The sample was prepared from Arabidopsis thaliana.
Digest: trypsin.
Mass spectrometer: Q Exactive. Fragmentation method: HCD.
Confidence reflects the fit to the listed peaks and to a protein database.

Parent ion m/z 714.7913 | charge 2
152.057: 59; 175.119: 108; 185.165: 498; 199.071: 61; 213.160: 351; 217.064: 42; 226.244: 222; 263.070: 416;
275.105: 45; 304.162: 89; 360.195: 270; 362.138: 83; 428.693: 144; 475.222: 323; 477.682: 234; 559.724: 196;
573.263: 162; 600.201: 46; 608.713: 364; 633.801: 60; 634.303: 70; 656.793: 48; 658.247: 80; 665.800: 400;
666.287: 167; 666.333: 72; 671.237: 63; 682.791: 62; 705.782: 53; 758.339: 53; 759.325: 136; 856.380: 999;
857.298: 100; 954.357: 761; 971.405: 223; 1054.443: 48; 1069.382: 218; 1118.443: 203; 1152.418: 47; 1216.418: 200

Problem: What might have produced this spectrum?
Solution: LVM(ox)DPGEAS(ph)EER (99%)

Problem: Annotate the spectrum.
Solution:
175.119 y1
185.165 a2
213.160 b2
263.070 internal M(ox)D
304.162 y2
360.195 b3
362.138 internal VM(ox)D
428.693 y8-H3PO4^2+
475.222 b4
477.682 y8^2+
559.724 y10-H3PO4^2+
573.263 y5-H3PO4
600.201 y4
608.713 y10^2+
658.247 y11^2+
665.800 prec-H3PO4^2+
671.237 y5
682.791 prec-CH4SO^2+
705.782 prec-H2O^2+
758.339 b7
759.325 y7-H3PO4
856.380 y8-H3PO4
857.298 y7
954.357 y8
971.405 y9-H3PO4
1069.382 y9
1118.443 y10-H3PO4
1152.418 y10-CH4SO
1216.418 y10

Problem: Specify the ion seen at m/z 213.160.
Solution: The signal at m/z 213.160 corresponds to b2, namely the first 2 residues (LV), charge 1+.

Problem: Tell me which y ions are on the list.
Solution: y1, y2, y4, y5, y7, y8, y9, y10 and y11.

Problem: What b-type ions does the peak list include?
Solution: b2, b3, b4 and b7.